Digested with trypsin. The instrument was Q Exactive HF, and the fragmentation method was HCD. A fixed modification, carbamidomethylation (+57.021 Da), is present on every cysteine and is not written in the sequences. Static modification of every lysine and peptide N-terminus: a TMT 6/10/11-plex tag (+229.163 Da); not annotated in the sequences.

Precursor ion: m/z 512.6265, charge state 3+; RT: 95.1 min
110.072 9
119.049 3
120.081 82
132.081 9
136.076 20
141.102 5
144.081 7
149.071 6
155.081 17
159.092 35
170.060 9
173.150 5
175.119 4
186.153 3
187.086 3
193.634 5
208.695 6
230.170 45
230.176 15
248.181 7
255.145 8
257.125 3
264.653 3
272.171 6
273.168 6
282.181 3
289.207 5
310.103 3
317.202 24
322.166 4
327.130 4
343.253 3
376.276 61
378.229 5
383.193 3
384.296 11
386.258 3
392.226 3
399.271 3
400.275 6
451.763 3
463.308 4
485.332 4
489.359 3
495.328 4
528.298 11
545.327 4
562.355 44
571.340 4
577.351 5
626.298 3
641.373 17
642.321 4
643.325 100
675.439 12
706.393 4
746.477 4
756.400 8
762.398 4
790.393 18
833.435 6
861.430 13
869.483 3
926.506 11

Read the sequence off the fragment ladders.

Neutral precursor mass: 1534.858 Da, from m/z 512.6265 at charge 3+.

y ions read from the C-terminal end; the starting point is water plus a proton (19.018):
y1 376.276: +357.258 = K(+229.16)
y2 562.355: +186.079 = W
y3 675.439: +113.084 = L/I
y4 746.477: +71.038 = A
Subtract the last y ion from the whole peptide (MH+): 789.39 = an open gap

From the N-terminus, the b series, with one proton (1.007) as its origin:
b1 317.202: +316.195 = S with the terminal +229.16
b3 528.298: +211.096 = a gap that may be N + P (this step gives no order)
b4 643.325: +115.027 = D
b5 790.393: +147.068 = F
b6 861.430: +71.037 = A
Step from the final b ion to the whole peptide (MH+ - H2O): 656.42 = an open gap

Result: S(211.096 Da)DFALWK, incomplete where a mass is shown. Mass does not tell L from I, so L stands for either.

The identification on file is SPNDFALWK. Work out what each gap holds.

The gap of 211.096 is PN, calculated 211.096.
The whole peptide comes to 1534.855 Da, against 1534.858 measured.

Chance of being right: 99%
Interpreted peaks: 120.081 (imm. F); 159.092 (imm. W); 230.170 (cleaved tag); 273.168 (y2-NH3²⁺); 289.207 (a1); 317.202 (b1); 327.130 (PND internal); 376.276 (y1); 386.258 (a2); 528.298 (b3); 545.327 (y2-NH3); 562.355 (y2); 626.298 (b4-NH3); 643.325 (b4); 675.439 (y3); 746.477 (y4); 762.398 (a5); 790.393 (b5); 833.435 (a6); 861.430 (b6)